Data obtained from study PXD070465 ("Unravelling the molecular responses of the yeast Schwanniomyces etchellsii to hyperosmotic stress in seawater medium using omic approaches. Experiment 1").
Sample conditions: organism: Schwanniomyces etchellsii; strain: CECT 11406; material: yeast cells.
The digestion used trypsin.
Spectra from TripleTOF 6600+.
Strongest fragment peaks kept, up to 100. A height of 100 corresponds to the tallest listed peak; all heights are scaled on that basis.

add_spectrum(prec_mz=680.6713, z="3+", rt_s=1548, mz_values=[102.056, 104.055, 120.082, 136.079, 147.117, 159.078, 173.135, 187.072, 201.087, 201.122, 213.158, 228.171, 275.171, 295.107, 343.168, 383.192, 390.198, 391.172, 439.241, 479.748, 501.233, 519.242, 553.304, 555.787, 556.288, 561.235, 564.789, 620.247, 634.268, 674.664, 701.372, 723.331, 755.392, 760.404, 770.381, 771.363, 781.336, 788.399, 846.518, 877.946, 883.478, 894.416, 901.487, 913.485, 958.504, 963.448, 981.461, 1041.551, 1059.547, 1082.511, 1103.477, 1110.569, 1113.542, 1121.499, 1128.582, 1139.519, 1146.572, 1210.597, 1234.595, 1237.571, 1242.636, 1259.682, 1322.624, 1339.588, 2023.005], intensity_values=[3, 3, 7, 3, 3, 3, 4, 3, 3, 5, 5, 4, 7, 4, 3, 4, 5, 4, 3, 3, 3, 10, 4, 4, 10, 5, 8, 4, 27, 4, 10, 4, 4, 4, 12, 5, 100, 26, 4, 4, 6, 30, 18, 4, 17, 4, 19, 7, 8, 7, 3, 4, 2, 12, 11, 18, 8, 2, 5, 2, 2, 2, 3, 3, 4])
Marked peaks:
781.336	y7
894.416	y8
634.268	y6
788.399	b7
981.461	y9
901.487	b8
1139.519	y11
958.504	b9
770.381	b7-H2O
1121.499	y11-H2O
1128.582	b11-H2O
519.242	y5
701.372	b6
564.789	b11-H2O^2
1059.547	b10
1146.572	b11
120.082	immonium F
1041.551	b10-H2O
1082.511	y10
275.171	y3
883.478	b8-H2O
771.363	b7-NH3
201.122	y2-NH3
213.158	int. VL
390.198	y4
1234.595	y12-H2O
553.304	b5-NH3
963.448	y9-H2O
228.171	b2
391.172	y7^2
674.664	precursor-H2O^3
760.404	a7
102.056	immonium E
104.055	immonium M
159.078	int. GT
479.748	b9^2
501.233	y5-H2O
1322.624	y13-NH3
1242.636	b12-NH3
1259.682	b12
Top candidate: KVLDNMSIGTSLFDEDGAK
Confidence: confident
Next best: none
Precursor mass error: +1.9 ppm; Observed mass: 2038.992 Da; Stretches of unproven order: K1-V2, L3-M6, G17-K19